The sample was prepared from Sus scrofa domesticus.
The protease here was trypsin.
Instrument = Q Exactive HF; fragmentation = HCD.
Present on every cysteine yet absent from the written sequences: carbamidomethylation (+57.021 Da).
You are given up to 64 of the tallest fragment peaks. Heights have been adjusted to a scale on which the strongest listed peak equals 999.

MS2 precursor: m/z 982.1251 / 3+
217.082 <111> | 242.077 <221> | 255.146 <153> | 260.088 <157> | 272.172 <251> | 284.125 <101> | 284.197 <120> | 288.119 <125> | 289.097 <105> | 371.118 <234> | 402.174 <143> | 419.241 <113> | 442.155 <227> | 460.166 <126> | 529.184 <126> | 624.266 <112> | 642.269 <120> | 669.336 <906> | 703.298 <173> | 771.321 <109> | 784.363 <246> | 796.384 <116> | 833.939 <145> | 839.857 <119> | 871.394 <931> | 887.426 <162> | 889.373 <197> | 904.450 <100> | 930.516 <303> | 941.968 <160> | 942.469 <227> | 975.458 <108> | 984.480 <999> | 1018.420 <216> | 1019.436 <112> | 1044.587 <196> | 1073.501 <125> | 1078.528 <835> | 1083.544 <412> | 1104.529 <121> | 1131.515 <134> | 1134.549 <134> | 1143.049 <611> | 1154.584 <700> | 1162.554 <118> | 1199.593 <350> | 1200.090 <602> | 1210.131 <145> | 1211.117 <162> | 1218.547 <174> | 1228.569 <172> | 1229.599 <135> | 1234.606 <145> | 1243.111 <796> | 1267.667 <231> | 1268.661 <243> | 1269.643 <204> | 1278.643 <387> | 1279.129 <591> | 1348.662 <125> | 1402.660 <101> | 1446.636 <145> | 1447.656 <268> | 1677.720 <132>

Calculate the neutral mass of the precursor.
The calculation (m/z − 1.00728) × 3 returns 2943.353 Da.

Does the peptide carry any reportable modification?
None to report.

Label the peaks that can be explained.
y2	272.172
y3	419.241
y5	669.336
y6	784.363
y7	871.394
y8	984.480
y9	1083.544
y10	1154.584
y11	1267.667
y14^2	833.939
y16^2	941.968
y18^2	1078.528
y19^2	1143.049
y20^2	1199.593
y21^2	1243.111
b3	260.088
b5	460.166
b15	1677.720
y2-NH3	255.146
y21-NH3^2	1234.606
b3-H2O	242.077
b4-H2O	371.118
b5-H2O	442.155
b6-H2O	529.184
b7-H2O	642.269
b8-H2O	771.321
int. SE	217.082
int. IAV	284.197
int. SEA	288.119
y16^2 13C	942.469
y20^2 13C	1200.090
y11 13C	1268.661

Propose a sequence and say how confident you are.
DGSEASLEWSSERQDIAVISDSYFPR
Reliability: secure

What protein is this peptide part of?
Laminin subunit gamma-1 (A0A8D1DTR8), residues 531 to 556 (not unique: other genes encoding it, 3).

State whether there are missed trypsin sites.
The chain stayed uncut after R13, which makes 1.

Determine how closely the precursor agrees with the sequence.
The error is +0.4 ppm, given a calculated m/z of 982.1247.